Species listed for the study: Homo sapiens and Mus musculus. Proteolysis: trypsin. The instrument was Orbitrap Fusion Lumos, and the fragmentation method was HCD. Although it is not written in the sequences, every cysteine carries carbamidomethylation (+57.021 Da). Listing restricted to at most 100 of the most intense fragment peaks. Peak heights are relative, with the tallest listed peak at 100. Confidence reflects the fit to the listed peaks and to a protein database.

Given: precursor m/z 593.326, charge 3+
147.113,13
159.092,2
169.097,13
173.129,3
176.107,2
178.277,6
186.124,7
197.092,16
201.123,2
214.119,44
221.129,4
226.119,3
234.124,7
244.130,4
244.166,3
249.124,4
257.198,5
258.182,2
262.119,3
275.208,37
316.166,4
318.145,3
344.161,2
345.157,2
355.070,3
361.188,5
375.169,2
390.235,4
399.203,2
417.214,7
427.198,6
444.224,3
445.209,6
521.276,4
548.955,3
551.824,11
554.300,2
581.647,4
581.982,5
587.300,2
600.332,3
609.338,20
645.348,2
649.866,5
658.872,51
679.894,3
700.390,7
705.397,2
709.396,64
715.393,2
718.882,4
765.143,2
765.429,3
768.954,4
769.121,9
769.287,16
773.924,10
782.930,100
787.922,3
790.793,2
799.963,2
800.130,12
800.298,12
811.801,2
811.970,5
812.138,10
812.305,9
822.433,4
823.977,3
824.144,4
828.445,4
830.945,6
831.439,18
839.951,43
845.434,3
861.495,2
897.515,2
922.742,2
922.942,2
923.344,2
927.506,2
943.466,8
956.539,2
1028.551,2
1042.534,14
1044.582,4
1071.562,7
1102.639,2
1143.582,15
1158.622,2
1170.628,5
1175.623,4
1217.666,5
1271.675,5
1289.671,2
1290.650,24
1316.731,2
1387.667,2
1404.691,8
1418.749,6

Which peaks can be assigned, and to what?
y(1): 147.11
y(2): 275.21
y(3): 390.24
y(4): 521.28
y(6): 705.40
y(7): 861.50
y(9): 1102.64
y(9)++: 551.82
y(10): 1217.67
y(10)++: 609.34
y(11): 1316.73
y(11)++: 658.87
y(12)++: 709.40
y(13)++: 782.93
y(14)++: 839.95
b(2): 214.12
b(3): 361.19
y(2)-H2O: 257.20
y(2)-NH3: 258.18
y(10)-H2O++: 600.33
y(11)-H2O++: 649.87
y(12)-H2O++: 700.39
y(13)-H2O++: 773.92
y(14)-H2O++: 830.95
y(14)-NH3++: 831.44
b(2)-NH3: 197.09
b(3)-NH3: 344.16
b(4)-H2O: 444.22
b(4)-NH3: 445.21
a(2): 186.12
int. TV-CO: 173.13
int. TV: 201.12
int. FT-CO: 221.13
int. NF-CO: 234.12
int. DK: 244.13
int. FT: 249.12
int. NF: 262.12
int. MDK: 375.17

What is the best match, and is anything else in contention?
VNFTVDQIRAIMDKK
Confidence: 99%

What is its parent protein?
Elongation factor 2 (EEF2, P13639, Homo sapiens), residues 2 to 16; the same sequence is also encoded elsewhere (other genes: 1).

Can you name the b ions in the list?
b2 and b3.

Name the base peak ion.
The signal at m/z 782.930 corresponds to y(13)++, namely the last 13 residues (FTVDQIRAIMDKK), charge 2+.